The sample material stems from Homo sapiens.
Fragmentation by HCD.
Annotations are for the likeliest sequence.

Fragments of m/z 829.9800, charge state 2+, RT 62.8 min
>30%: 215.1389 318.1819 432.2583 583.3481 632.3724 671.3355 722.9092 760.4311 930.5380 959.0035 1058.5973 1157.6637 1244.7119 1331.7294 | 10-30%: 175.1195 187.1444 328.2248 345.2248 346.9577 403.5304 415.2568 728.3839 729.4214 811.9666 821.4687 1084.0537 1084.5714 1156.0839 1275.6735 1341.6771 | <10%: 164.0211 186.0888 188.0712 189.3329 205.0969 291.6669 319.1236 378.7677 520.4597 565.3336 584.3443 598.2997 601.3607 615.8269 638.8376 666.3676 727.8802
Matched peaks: 175.1195: y1, 345.2248: y3, 432.2583: y4, 632.3724: y6, 760.4311: y7, 930.5380: y9, 1058.5973: y10, 1157.6637: y11, 1244.7119: y12, 1331.7294: y13, 666.3676: y13²⁺, 722.9092: y14²⁺, 215.1389: b2, 328.2248: b3, 415.2568: b4, 601.3607: b6, 729.4214: b7, 583.3481: b6-H2O, 187.1444: a2, 821.4687: parent-NH3²⁺, 186.0888: internal QG
Likeliest peptide: TLLSSVQGLQSISGLR
Confidence: confident, 99%
Mods: none; Chemical formula: C71H127N21O24; Monoisotopic mass: 1657.9363 Da; Mass error: +5.5 ppm; Taxon: Homo sapiens; Precursor neutral mass: 1657.945 Da